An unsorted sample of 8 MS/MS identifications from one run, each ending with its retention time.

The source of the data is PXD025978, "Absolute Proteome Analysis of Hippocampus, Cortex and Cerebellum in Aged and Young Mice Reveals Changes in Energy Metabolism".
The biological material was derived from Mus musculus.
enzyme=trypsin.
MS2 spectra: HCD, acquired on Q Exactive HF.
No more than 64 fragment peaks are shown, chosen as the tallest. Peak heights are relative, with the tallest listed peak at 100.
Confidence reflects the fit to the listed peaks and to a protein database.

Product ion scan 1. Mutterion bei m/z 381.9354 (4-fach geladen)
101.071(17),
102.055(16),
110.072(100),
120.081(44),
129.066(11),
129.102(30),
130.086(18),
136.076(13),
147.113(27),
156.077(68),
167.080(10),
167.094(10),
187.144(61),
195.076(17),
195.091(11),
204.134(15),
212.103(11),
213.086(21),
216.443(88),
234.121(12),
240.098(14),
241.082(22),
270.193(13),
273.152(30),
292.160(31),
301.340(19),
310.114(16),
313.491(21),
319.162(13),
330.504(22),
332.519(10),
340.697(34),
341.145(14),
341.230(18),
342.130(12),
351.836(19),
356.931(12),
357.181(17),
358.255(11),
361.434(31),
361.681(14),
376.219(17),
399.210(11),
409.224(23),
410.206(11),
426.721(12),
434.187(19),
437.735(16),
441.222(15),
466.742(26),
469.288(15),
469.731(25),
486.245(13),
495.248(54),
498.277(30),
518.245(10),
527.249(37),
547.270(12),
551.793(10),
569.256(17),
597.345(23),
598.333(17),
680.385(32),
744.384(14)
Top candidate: QETLDGHM[Oxidation]VVRSH
Posterior probability: 0.95
Marked peaks:
101.071(17) [a1],
102.055(16) [immonium E],
110.072(100) [immonium H],
120.081(44) [none],
129.066(11) [none],
129.102(30) [none],
130.086(18) [none],
136.076(13) [none],
147.113(27) [none],
156.077(68) [y1],
167.080(10) [none],
167.094(10) [none],
187.144(61) [none],
195.076(17) [none],
195.091(11) [none],
204.134(15) [none],
212.103(11) [none],
213.086(21) [none],
216.443(88) [none],
234.121(12) [none],
240.098(14) [b2-H2O],
241.082(22) [b2-NH3],
270.193(13) [none],
273.152(30) [none],
292.160(31) [none],
301.340(19) [none],
310.114(16) [internal DGH],
313.491(21) [y8+++],
319.162(13) [none],
330.504(22) [none],
332.519(10) [none],
340.697(34) [none],
341.145(14) [b3-H2O],
341.230(18) [none],
342.130(12) [b3-NH3],
351.836(19) [y9+++],
356.931(12) [none],
357.181(17) [none],
358.255(11) [none],
361.434(31) [none],
361.681(14) [none],
376.219(17) [none],
399.210(11) [y3],
409.224(23) [y7-CH4SO++],
410.206(11) [none],
426.721(12) [none],
434.187(19) [none],
437.735(16) [y8-CH4SO++],
441.222(15) [y7++],
466.742(26) [none],
469.288(15) [none],
469.731(25) [y8++],
486.245(13) [none],
495.248(54) [y9-CH4SO++],
498.277(30) [y4],
518.245(10) [y9-H2O++],
527.249(37) [y9++],
547.270(12) [none],
551.793(10) [none],
569.256(17) [b5-H2O],
597.345(23) [y5],
598.333(17) [none],
680.385(32) [y6-CH4SO],
744.384(14) [y6]
Eluted at 23.1 min

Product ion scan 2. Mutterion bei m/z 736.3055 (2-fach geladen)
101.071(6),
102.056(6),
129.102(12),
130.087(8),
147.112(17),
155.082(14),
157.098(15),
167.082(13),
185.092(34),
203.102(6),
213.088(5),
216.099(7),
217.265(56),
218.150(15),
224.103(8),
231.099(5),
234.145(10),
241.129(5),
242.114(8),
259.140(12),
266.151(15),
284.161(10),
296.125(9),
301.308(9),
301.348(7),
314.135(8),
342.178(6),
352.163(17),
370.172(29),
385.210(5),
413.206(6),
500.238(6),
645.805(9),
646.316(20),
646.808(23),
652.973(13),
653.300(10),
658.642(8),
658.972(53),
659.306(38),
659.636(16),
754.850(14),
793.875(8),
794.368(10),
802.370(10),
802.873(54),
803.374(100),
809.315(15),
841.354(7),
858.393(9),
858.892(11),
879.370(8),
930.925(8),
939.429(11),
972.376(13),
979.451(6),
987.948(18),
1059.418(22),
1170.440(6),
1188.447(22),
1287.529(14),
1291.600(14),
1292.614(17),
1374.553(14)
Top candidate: PSVESYSEDDESK
Posterior probability: 0.99
Marked peaks:
101.071(6) [none],
102.056(6) [immonium E],
129.102(12) [y1-H2O],
130.087(8) [y1-NH3],
147.112(17) [y1],
155.082(14) [none],
157.098(15) [a2],
167.082(13) [b2-H2O],
185.092(34) [b2],
203.102(6) [none],
213.088(5) [none],
216.099(7) [none],
217.265(56) [none],
218.150(15) [none],
224.103(8) [none],
231.099(5) [none],
234.145(10) [y2],
241.129(5) [none],
242.114(8) [none],
259.140(12) [none],
266.151(15) [b3-H2O],
284.161(10) [b3],
296.125(9) [none],
301.308(9) [none],
301.348(7) [none],
314.135(8) [none],
342.178(6) [none],
352.163(17) [none],
370.172(29) [none],
385.210(5) [a4],
413.206(6) [b4],
500.238(6) [b5],
645.805(9) [none],
646.316(20) [none],
646.808(23) [none],
652.973(13) [none],
653.300(10) [none],
658.642(8) [none],
658.972(53) [none],
659.306(38) [none],
659.636(16) [none],
754.850(14) [none],
793.875(8) [none],
794.368(10) [none],
802.370(10) [none],
802.873(54) [none],
803.374(100) [none],
809.315(15) [y7],
841.354(7) [none],
858.393(9) [none],
858.892(11) [none],
879.370(8) [b8],
930.925(8) [none],
939.429(11) [none],
972.376(13) [y8],
979.451(6) [none],
987.948(18) [none],
1059.418(22) [y9],
1170.440(6) [y10-H2O],
1188.447(22) [y10],
1287.529(14) [y11],
1291.600(14) [none],
1292.614(17) [none],
1374.553(14) [y12]
Eluted at 28.4 min

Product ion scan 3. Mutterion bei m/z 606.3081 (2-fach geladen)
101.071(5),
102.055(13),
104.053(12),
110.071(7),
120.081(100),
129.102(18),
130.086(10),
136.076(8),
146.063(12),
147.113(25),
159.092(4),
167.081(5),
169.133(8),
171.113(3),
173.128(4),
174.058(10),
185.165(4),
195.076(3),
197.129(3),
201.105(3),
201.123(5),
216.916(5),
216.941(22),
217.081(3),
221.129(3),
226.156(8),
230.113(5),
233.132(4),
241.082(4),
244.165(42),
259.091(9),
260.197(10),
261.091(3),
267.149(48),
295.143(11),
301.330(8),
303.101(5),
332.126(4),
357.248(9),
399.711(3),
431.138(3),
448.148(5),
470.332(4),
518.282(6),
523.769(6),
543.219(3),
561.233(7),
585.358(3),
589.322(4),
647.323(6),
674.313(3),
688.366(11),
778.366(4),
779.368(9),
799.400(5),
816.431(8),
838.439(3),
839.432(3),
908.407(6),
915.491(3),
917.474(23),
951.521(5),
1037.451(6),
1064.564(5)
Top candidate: FFTQCDILPK
Posterior probability: 0.99
Marked peaks:
101.071(5) [immonium Q],
102.055(13) [none],
104.053(12) [none],
110.071(7) [none],
120.081(100) [immonium F],
129.102(18) [y1-H2O],
130.086(10) [y1-NH3],
136.076(8) [none],
146.063(12) [none],
147.113(25) [y1],
159.092(4) [none],
167.081(5) [none],
169.133(8) [none],
171.113(3) [none],
173.128(4) [none],
174.058(10) [none],
185.165(4) [none],
195.076(3) [none],
197.129(3) [none],
201.105(3) [none],
201.123(5) [none],
216.916(5) [none],
216.941(22) [none],
217.081(3) [none],
221.129(3) [none],
226.156(8) [y2-H2O],
230.113(5) [internal TQ],
233.132(4) [none],
241.082(4) [none],
244.165(42) [y2],
259.091(9) [none],
260.197(10) [none],
261.091(3) [none],
267.149(48) [a2],
295.143(11) [b2],
301.330(8) [none],
303.101(5) [none],
332.126(4) [internal CDI],
357.248(9) [y3],
399.711(3) [y7-H2O++],
431.138(3) [none],
448.148(5) [internal TQCD],
470.332(4) [y4],
518.282(6) [none],
523.769(6) [y9-H2O++],
543.219(3) [none],
561.233(7) [none],
585.358(3) [y5],
589.322(4) [none],
647.323(6) [none],
674.313(3) [none],
688.366(11) [y6],
778.366(4) [none],
779.368(9) [none],
799.400(5) [y7-NH3],
816.431(8) [y7],
838.439(3) [none],
839.432(3) [none],
908.407(6) [none],
915.491(3) [none],
917.474(23) [y8],
951.521(5) [none],
1037.451(6) [none],
1064.564(5) [none]
Eluted at 87.4 min

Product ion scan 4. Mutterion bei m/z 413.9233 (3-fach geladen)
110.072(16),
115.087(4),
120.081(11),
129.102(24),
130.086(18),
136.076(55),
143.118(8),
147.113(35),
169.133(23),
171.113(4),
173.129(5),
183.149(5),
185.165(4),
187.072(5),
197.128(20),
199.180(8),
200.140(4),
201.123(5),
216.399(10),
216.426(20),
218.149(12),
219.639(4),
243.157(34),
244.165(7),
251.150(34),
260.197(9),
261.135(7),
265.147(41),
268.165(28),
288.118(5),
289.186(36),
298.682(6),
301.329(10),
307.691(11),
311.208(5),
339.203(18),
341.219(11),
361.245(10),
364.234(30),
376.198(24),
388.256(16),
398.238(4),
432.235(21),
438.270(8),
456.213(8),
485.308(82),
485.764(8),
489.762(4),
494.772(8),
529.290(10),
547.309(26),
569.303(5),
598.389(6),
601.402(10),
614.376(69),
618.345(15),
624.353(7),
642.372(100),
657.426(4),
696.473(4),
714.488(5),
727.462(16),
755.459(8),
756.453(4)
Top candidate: FRGAPIIPVAAK
Posterior probability: 0.99
Marked peaks:
110.072(16) [none],
115.087(4) [none],
120.081(11) [immonium F],
129.102(24) [y1-H2O],
130.086(18) [y1-NH3],
136.076(55) [none],
143.118(8) [internal VA-CO],
147.113(35) [y1],
169.133(23) [internal PV-CO],
171.113(4) [internal VA],
173.129(5) [none],
183.149(5) [none],
185.165(4) [none],
187.072(5) [none],
197.128(20) [internal PV],
199.180(8) [none],
200.140(4) [y2-H2O],
201.123(5) [y2-NH3],
216.399(10) [none],
216.426(20) [none],
218.149(12) [y2],
219.639(4) [none],
243.157(34) [y5++],
244.165(7) [none],
251.150(34) [none],
260.197(9) [none],
261.135(7) [none],
265.147(41) [b5++],
268.165(28) [internal PVA],
288.118(5) [none],
289.186(36) [y3],
298.682(6) [none],
301.329(10) [none],
307.691(11) [none],
311.208(5) [none],
339.203(18) [internal GAPI],
341.219(11) [none],
361.245(10) [none],
364.234(30) [none],
376.198(24) [none],
388.256(16) [y4],
398.238(4) [none],
432.235(21) [b4],
438.270(8) [none],
456.213(8) [none],
485.308(82) [y5],
485.764(8) [none],
489.762(4) [none],
494.772(8) [none],
529.290(10) [b5],
547.309(26) [none],
569.303(5) [none],
598.389(6) [y6],
601.402(10) [none],
614.376(69) [a6],
618.345(15) [none],
624.353(7) [none],
642.372(100) [b6],
657.426(4) [none],
696.473(4) [none],
714.488(5) [none],
727.462(16) [a7],
755.459(8) [b7],
756.453(4) [none]
Eluted at 61.9 min

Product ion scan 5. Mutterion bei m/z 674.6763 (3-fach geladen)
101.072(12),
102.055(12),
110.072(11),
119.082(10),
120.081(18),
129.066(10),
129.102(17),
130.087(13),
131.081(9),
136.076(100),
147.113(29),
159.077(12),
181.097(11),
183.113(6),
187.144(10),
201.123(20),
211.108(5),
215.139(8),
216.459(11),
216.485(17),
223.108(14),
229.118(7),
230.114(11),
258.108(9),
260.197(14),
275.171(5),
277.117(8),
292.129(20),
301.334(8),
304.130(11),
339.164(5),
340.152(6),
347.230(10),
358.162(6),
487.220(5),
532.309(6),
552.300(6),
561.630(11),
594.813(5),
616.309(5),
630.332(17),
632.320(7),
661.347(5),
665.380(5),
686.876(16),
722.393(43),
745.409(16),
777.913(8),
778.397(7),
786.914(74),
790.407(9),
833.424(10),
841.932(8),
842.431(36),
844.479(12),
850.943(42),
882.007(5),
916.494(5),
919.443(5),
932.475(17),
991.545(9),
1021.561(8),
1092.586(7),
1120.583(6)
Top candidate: ASYQEALARLEEEGQSLK
Posterior probability: 0.99
Marked peaks:
101.072(12) [immonium Q],
102.055(12) [immonium E],
110.072(11) [none],
119.082(10) [none],
120.081(18) [none],
129.066(10) [none],
129.102(17) [y1-H2O],
130.087(13) [y1-NH3],
131.081(9) [a2],
136.076(100) [immonium Y],
147.113(29) [y1],
159.077(12) [b2],
181.097(11) [none],
183.113(6) [internal SL-H2O],
187.144(10) [none],
201.123(20) [internal SL],
211.108(5) [none],
215.139(8) [none],
216.459(11) [none],
216.485(17) [none],
223.108(14) [none],
229.118(7) [none],
230.114(11) [internal QE-CO],
258.108(9) [internal QE],
260.197(14) [y2],
275.171(5) [none],
277.117(8) [none],
292.129(20) [internal YQ],
301.334(8) [none],
304.130(11) [b3-H2O],
339.164(5) [none],
340.152(6) [none],
347.230(10) [y3],
358.162(6) [none],
487.220(5) [none],
532.309(6) [y5],
552.300(6) [b10++],
561.630(11) [none],
594.813(5) [y10++],
616.309(5) [none],
630.332(17) [y11++],
632.320(7) [none],
661.347(5) [y6],
665.380(5) [none],
686.876(16) [y12++],
722.393(43) [y13++],
745.409(16) [none],
777.913(8) [y14-H2O++],
778.397(7) [y14-NH3++],
786.914(74) [y14++],
790.407(9) [none],
833.424(10) [none],
841.932(8) [y15-H2O++],
842.431(36) [y15-NH3++],
844.479(12) [none],
850.943(42) [y15++],
882.007(5) [none],
916.494(5) [none],
919.443(5) [y8],
932.475(17) [y16++],
991.545(9) [none],
1021.561(8) [none],
1092.586(7) [none],
1120.583(6) [none]
Eluted at 87.0 min

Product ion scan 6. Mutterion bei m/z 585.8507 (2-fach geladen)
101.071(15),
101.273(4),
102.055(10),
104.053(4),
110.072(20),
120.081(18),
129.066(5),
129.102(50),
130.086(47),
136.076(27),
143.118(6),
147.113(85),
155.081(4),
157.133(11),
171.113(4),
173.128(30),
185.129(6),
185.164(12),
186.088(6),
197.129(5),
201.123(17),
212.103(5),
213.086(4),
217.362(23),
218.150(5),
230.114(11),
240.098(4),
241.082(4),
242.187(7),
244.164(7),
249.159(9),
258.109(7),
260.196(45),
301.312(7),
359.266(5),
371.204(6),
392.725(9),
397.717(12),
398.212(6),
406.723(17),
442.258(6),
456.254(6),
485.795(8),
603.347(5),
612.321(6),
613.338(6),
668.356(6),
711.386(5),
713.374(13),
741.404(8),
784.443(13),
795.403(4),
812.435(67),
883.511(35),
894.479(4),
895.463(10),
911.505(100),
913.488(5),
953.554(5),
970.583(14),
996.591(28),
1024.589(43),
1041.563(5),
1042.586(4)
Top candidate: TVQQRGAAVIK
Posterior probability: 0.99
Marked peaks:
101.071(15) [immonium Q],
101.273(4) [none],
102.055(10) [none],
104.053(4) [none],
110.072(20) [none],
120.081(18) [none],
129.066(5) [internal GA],
129.102(50) [y1-H2O],
130.086(47) [y1-NH3],
136.076(27) [none],
143.118(6) [internal AV-CO],
147.113(85) [y1],
155.081(4) [none],
157.133(11) [none],
171.113(4) [internal AV],
173.128(30) [a2],
185.129(6) [none],
185.164(12) [none],
186.088(6) [none],
197.129(5) [none],
201.123(17) [b2],
212.103(5) [none],
213.086(4) [none],
217.362(23) [none],
218.150(5) [none],
230.114(11) [none],
240.098(4) [none],
241.082(4) [none],
242.187(7) [y2-H2O],
244.164(7) [none],
249.159(9) [none],
258.109(7) [none],
260.196(45) [y2],
301.312(7) [none],
359.266(5) [y3],
371.204(6) [b7++],
392.725(9) [none],
397.717(12) [b8-H2O++],
398.212(6) [b8-NH3++],
406.723(17) [b8++],
442.258(6) [none],
456.254(6) [b9++],
485.795(8) [y9++],
603.347(5) [none],
612.321(6) [none],
613.338(6) [b5],
668.356(6) [none],
711.386(5) [none],
713.374(13) [none],
741.404(8) [b7],
784.443(13) [a8],
795.403(4) [b8-NH3],
812.435(67) [b8],
883.511(35) [a9],
894.479(4) [b9-NH3],
895.463(10) [none],
911.505(100) [b9],
913.488(5) [none],
953.554(5) [y9-NH3],
970.583(14) [y9],
996.591(28) [a10],
1024.589(43) [b10],
1041.563(5) [none],
1042.586(4) [none]
Eluted at 63.8 min

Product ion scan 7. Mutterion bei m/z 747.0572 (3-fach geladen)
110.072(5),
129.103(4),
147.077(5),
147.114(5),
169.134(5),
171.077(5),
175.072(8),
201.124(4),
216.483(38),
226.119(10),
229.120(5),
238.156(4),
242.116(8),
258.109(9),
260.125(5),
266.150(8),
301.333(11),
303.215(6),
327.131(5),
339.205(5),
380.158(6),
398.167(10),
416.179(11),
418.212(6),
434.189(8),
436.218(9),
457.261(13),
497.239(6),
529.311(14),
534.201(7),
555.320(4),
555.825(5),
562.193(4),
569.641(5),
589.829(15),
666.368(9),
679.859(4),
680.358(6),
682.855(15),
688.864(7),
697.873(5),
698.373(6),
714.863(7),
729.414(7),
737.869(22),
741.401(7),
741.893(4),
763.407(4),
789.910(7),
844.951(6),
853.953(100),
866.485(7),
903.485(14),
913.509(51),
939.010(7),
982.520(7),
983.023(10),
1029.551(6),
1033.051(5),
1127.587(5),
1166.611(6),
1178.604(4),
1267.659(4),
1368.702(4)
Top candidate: SSTSAVPQITTHYTVHPREK
Posterior probability: 0.99
Marked peaks:
110.072(5) [immonium H],
129.103(4) [y1-H2O],
147.077(5) [a2],
147.114(5) [y1],
169.134(5) [none],
171.077(5) [none],
175.072(8) [b2],
201.124(4) [internal TV],
216.483(38) [none],
226.119(10) [internal PQ],
229.120(5) [none],
238.156(4) [none],
242.116(8) [internal TSA-H2O],
258.109(9) [b3-H2O],
260.125(5) [internal TSA],
266.150(8) [none],
301.333(11) [none],
303.215(6) [none],
327.131(5) [none],
339.205(5) [internal PQI],
380.158(6) [none],
398.167(10) [none],
416.179(11) [b5-H2O],
418.212(6) [none],
434.189(8) [b5],
436.218(9) [none],
457.261(13) [none],
497.239(6) [none],
529.311(14) [y4],
534.201(7) [none],
555.320(4) [none],
555.825(5) [none],
562.193(4) [none],
569.641(5) [none],
589.829(15) [none],
666.368(9) [y5],
679.859(4) [none],
680.358(6) [none],
682.855(15) [none],
688.864(7) [none],
697.873(5) [none],
698.373(6) [none],
714.863(7) [none],
729.414(7) [none],
737.869(22) [b14++],
741.401(7) [y12++],
741.893(4) [none],
763.407(4) [none],
789.910(7) [none],
844.951(6) [y14-H2O++],
853.953(100) [y14++],
866.485(7) [y7],
903.485(14) [y15++],
913.509(51) [none],
939.010(7) [y16++],
982.520(7) [b18++],
983.023(10) [b18++ isotope],
1029.551(6) [y8],
1033.051(5) [y18++],
1127.587(5) [none],
1166.611(6) [y9],
1178.604(4) [none],
1267.659(4) [y10],
1368.702(4) [y11]
Eluted at 41.6 min

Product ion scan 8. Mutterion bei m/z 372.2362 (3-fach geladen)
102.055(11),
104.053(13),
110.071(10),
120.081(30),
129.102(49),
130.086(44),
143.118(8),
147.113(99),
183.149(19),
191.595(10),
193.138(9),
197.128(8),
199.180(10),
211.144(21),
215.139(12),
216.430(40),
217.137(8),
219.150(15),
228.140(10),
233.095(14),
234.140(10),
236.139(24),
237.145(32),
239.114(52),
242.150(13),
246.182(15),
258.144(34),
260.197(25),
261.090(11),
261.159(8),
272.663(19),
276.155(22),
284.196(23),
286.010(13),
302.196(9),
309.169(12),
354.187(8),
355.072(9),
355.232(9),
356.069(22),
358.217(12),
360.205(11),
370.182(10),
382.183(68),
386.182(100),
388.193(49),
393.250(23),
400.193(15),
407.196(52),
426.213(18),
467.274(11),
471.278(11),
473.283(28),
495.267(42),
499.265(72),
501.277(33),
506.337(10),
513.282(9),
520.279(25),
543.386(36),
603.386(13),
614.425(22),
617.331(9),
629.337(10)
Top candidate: GRSSIAGLLLK
Posterior probability: 0.99
Marked peaks:
102.055(11) [none],
104.053(13) [none],
110.071(10) [none],
120.081(30) [none],
129.102(49) [y1-H2O],
130.086(44) [y1-NH3],
143.118(8) [none],
147.113(99) [y1],
183.149(19) [none],
191.595(10) [none],
193.138(9) [none],
197.128(8) [none],
199.180(10) [none],
211.144(21) [none],
215.139(12) [none],
216.430(40) [none],
217.137(8) [none],
219.150(15) [none],
228.140(10) [none],
233.095(14) [none],
234.140(10) [none],
236.139(24) [none],
237.145(32) [none],
239.114(52) [none],
242.150(13) [internal IAG],
246.182(15) [none],
258.144(34) [none],
260.197(25) [y2],
261.090(11) [none],
261.159(8) [none],
272.663(19) [none],
276.155(22) [none],
284.196(23) [internal GLL],
286.010(13) [none],
302.196(9) [none],
309.169(12) [none],
354.187(8) [none],
355.072(9) [none],
355.232(9) [internal IAGL],
356.069(22) [none],
358.217(12) [none],
360.205(11) [none],
370.182(10) [b4-H2O],
382.183(68) [none],
386.182(100) [none],
388.193(49) [b4],
393.250(23) [none],
400.193(15) [none],
407.196(52) [none],
426.213(18) [none],
467.274(11) [none],
471.278(11) [none],
473.283(28) [a5],
495.267(42) [none],
499.265(72) [none],
501.277(33) [b5],
506.337(10) [none],
513.282(9) [none],
520.279(25) [none],
543.386(36) [y5],
603.386(13) [none],
614.425(22) [y6],
617.331(9) [none],
629.337(10) [b7]
Eluted at 63.7 min